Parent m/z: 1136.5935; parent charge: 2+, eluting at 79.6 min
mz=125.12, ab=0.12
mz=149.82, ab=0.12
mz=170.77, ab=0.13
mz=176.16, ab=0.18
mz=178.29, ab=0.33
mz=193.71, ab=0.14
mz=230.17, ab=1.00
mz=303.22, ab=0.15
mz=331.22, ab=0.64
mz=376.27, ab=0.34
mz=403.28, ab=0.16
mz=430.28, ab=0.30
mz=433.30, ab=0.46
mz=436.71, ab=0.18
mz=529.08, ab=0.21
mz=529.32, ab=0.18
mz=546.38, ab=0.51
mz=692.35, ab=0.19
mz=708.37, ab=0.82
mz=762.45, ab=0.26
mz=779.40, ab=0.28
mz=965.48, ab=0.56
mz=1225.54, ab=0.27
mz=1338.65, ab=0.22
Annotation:
376.27 y1 +K[TMT6plex]
433.30 y2 +G
546.38 y3 +I
762.45 y5 +TD
331.22 b1 +[TMT6plex]-T
430.28 b2 +V
708.37 b4 +YD
779.40 b5 +A
965.48 b7 +AD
1225.54 b9 +ME
1338.65 b10 +L
303.22 a1
230.17 whole tag
Leading candidate: [TMT6plex]-TVYDAADMELTATDIGK[TMT6plex] (0.99)
PTMs: a TMT 6/10/11-plex tag on the N-terminus and a TMT 6/10/11-plex tag on K17 | Molecular formula: C93[13C]8H164N20[15N]2O34S | Monoisotopic mass: 2271.1710 Da | Mass error: +0.6 ppm | From protein: Shugoshin 2A (Sgo2a, Q7TSY8) | Protein's organism: Mus musculus | Measured neutral mass: 2271.172 Da

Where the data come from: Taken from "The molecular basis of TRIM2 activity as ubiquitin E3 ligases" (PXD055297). Species listed for the study: Homo sapiens and Mus musculus. Conditions of this sample: method: TMT isobaric labelling, high pH reversed-phase fractionation, nanoLC-MS/MS DDA; fraction: fraction 10. Proteolysis was carried out with trypsin. Fragmentation was carried out by HCD.